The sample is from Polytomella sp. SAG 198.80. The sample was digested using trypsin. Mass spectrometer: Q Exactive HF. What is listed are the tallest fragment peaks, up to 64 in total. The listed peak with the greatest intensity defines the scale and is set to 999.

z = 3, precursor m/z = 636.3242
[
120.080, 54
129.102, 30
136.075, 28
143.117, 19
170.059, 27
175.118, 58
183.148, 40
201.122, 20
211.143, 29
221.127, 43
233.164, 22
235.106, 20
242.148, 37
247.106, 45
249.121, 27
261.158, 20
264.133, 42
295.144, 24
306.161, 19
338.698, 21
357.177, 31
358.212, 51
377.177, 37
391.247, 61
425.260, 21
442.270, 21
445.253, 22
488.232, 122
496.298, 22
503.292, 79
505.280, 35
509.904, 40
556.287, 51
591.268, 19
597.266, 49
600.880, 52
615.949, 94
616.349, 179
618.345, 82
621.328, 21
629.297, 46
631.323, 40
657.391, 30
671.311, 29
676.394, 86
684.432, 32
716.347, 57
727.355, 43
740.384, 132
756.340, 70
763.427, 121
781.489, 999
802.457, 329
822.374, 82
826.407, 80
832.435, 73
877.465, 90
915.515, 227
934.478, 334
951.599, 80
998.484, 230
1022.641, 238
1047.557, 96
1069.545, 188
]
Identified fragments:
934.478  y9-CH4SO
998.484  y9
740.384  y6
877.465  y8-CH4SO
175.118  y1
120.080  Imm-F
556.287  y10^2
264.133  a2
631.323  b5-H2O
136.075  Imm-Y
496.298  y4
425.260  y3
Likeliest peptide: QYPIFFIGNSPM[Oxidation]AHLR
How sure: strong
Also possible: none found
Mods: oxidation on M12 | Calculated monoisotopic mass: 1905.9560 Da | Precursor mass error: -2.7 ppm | Matched intensity: 20% | From protein: Ribosomal protein L46 N-terminal domain-containing protein (PPAR00522_LOCUS7739, A0A7S0YE10) | Position in protein: 164-179 | Measured neutral mass: 1905.951 Da